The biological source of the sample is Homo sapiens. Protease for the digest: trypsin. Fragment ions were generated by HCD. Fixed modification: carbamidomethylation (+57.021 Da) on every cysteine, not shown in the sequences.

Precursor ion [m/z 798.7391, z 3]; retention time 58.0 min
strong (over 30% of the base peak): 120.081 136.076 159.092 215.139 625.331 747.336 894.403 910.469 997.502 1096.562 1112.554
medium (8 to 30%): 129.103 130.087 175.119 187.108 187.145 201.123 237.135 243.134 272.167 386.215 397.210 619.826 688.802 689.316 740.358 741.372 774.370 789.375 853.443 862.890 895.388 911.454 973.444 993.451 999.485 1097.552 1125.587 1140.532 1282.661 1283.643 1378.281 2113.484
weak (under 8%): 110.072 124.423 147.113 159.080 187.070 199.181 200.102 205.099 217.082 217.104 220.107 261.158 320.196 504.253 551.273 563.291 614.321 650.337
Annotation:
  997.502 y9
  910.469 y8
  159.092 imm(W)
  136.076 imm(Y)
  1096.562 y10
  1112.554 b10
  625.331 y5
  999.485 b9
  237.135 b2
  853.443 y7
  1282.661 y11
  740.358 y6
  175.119 y1
  187.108 internal-VS
  110.072 imm(H)
Sequence: VHMKDVMSALWVSGLDSSYLR (0.99)
Elemental formula: C106H168N28O31S2
Intensity explained: 43%
From protein: Gigaxonin (GAN, Q9H2C0)
Location: 212-232
Taxon: Homo sapiens
Observed mass: 2393.195 Da
Order not fixed by the main ion series: V1-H2, M3-A9, S17-L20